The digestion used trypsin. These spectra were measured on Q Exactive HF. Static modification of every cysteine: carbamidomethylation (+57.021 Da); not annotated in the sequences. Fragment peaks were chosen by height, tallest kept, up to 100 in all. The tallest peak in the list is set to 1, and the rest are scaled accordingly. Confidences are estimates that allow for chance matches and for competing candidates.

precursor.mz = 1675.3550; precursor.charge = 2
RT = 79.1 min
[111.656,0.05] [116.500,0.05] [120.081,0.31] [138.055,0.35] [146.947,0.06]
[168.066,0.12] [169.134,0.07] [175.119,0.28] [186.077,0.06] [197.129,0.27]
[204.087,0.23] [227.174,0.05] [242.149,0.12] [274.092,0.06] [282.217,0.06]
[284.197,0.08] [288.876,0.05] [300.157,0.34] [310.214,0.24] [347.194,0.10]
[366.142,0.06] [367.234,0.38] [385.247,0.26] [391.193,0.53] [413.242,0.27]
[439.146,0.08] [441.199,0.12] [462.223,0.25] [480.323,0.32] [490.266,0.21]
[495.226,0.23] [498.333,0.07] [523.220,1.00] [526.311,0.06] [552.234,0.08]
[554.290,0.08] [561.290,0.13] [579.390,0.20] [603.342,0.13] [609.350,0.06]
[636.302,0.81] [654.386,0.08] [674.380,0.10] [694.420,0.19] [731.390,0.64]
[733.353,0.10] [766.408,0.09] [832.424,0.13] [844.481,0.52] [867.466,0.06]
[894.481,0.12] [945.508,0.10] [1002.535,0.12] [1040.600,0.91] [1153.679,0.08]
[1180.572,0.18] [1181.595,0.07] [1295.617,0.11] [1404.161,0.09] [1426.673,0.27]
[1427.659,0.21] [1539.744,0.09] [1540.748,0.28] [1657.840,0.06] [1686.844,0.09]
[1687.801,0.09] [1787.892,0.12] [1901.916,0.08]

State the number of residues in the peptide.
It has 29 residues.

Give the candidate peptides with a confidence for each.
LEGLIQPDDLINQLTFIMDANQTYLVSER
Match confidence: 99%

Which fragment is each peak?
391.193 is y(3) | 300.157 is b(3) | 120.081 is F immonium | 175.119 is y(1) | 413.242 is b(4) | 1426.673 is y(12) | 385.247 is a(4) | 490.266 is y(4) | 1180.572 is y(10) | 603.342 is y(5) | 441.199 is internal-PDDL | 1787.892 is y(15) | 1295.617 is y(11) | 766.408 is y(6) | 1539.744 is y(13) | 1404.161 is y(24)-NH3++ | 1686.844 is y(14) | 284.197 is internal-GLI | 654.386 is b(6) | 867.466 is y(7)

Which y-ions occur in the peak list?
y1, y3, y4, y5, y6, y7, y10, y11, y12, y13, y14 and y15.